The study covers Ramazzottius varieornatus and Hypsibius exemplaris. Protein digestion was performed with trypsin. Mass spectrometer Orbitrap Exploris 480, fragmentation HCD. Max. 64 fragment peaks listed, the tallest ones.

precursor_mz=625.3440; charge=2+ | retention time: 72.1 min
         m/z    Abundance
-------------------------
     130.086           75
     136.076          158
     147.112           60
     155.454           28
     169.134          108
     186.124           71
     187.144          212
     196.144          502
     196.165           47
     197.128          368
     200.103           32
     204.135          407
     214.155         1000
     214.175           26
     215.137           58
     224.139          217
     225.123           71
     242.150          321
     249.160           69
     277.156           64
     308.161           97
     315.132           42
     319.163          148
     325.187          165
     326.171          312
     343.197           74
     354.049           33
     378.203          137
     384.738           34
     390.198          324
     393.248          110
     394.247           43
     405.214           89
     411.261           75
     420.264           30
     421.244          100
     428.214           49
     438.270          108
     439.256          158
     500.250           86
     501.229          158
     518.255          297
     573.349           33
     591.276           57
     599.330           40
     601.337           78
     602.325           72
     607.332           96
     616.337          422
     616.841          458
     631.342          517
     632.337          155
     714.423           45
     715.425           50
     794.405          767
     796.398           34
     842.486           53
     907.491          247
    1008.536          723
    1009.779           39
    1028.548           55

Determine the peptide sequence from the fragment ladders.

Neutral precursor mass: 1248.673 Da, from m/z 625.3440 at charge 2+.

Reading the y ions from the C-terminus, with water plus a proton (19.018) as the start:
y1 147.112: +128.094 = K
y2 204.135: +57.023 = G
y3 319.163: +115.028 = D
y4 390.198: +71.035 = A
y5 518.255: +128.057 = Q
y6 631.342: +113.087 = L/I
y7 794.405: +163.063 = Y
y8 907.491: +113.086 = L/I
y9 1008.536: +101.045 = T
Gap from the last y ion to MH+: 241.14 = possibly L/I + Q (order not shown)

b fragments, read from the N-terminus, starting with one proton (1.007):
b2 242.150: +241.143 = possibly L/I + Q (order not shown)
b3 343.197: +101.047 = T

Result: (241.143 Da)TLYLQADGK, incomplete where a mass is shown. Any L could be I.

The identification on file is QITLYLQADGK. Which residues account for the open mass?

QI accounts for the 241.143 gap (calc. 241.143).
Total: 1248.671 Da calculated, 1248.673 Da from the precursor.

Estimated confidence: 99%
Fragment annotation: 147.112 (y1) | 204.135 (y2) | 319.163 (y3) | 390.198 (y4) | 518.255 (y5) | 631.342 (y6) | 794.405 (y7) | 907.491 (y8) | 1008.536 (y9) | 242.150 (b2) | 343.197 (b3) | 130.086 (y1-NH3) | 186.124 (y2-H2O) | 500.250 (y5-H2O) | 501.229 (y5-NH3) | 224.139 (b2-H2O) | 225.123 (b2-NH3) | 325.187 (b3-H2O) | 326.171 (b3-NH3) | 438.270 (b4-H2O) | 439.256 (b4-NH3) | 601.337 (b5-H2O) | 602.325 (b5-NH3) | 714.423 (b6-H2O) | 842.486 (b7-H2O) | 1028.548 (b9-H2O) | 214.155 (a2) | 616.337 (prec-H2O^2) | 187.144 (internal IT-CO) | 197.128 (internal IT-H2O) | 200.103 (internal QA) | 215.137 (internal IT) | 249.160 (internal LY-CO) | 277.156 (internal LY) | 315.132 (internal QAD) | 378.203 (internal TLY) | 405.214 (internal YLQ) | 428.214 (internal LQAD) | 136.076 (immonium Y) | 616.841 (prec-H2O^2+i)